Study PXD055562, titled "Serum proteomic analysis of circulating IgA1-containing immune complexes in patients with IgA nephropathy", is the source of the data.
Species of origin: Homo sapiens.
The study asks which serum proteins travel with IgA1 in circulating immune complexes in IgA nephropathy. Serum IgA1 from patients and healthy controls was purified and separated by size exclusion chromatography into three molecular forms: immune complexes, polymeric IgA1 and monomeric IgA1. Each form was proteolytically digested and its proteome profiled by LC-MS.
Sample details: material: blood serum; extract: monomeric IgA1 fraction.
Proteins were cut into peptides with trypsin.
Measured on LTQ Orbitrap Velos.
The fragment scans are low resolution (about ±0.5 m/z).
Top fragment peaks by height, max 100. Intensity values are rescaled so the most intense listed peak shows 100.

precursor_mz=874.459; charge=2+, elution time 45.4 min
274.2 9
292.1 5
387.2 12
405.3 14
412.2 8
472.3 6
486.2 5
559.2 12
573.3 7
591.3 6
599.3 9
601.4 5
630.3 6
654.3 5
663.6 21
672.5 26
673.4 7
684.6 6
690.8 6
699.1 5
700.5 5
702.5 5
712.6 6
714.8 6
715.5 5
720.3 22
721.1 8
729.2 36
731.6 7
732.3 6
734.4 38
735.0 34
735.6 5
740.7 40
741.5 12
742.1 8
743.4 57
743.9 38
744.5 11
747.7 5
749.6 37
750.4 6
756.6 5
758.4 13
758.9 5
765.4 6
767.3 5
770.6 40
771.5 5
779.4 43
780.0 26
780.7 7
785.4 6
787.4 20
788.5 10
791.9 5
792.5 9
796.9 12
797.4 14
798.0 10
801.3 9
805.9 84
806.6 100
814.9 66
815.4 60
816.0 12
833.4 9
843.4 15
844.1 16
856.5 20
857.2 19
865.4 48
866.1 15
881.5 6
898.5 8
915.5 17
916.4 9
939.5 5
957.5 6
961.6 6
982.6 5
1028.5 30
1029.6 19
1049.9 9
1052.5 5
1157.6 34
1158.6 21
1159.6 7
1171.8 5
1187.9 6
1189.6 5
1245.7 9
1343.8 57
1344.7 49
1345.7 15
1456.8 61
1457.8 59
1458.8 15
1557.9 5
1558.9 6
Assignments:
y3-H2O 274.2
y3 292.1
y4-H2O 387.2
y4 405.3
b5 559.2
y6-H2O 573.3
y6 591.3
b6 672.5
b6 13C 673.4
y7-H2O 702.5
y7 720.3
y7 13C 721.1
b13²⁺ 729.2
y14²⁺ 743.4
b14²⁺ 779.4
b7 787.4
b7 13C 788.5
y15²⁺ 801.3
b15²⁺ 814.9
y8 833.4
precursor-H2O²⁺ 865.4
b8-NH3 898.5
b8 915.5
b8 13C 916.4
y9 961.6
b9 1028.5
b9 13C 1029.6
b10 1157.6
b10 13C 1158.6
y11-H2O 1171.8
y11 1189.6
b12 1343.8
b12 13C 1344.7
b13 1456.8
b13 13C 1457.8
b14 1557.9
Best hit: FDPAKLDQIESVITAT
Probability correct: 0.99
Modifications: none | Formula: C78H126N18O27 | Theoretical neutral mass: 1746.9040 Da | Intensity explained: 46% | Backbone bonds with an ion: 12 of 15 | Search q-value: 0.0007 | From protein: Inter-alpha-trypsin inhibitor heavy chain H2 (ITIH2, P19823) | Protein positions: 533-548 | Species: Homo sapiens | Cleavage: one end was not made by the enzyme | Residues whose order the peaks leave open: P3-K5, S11-V12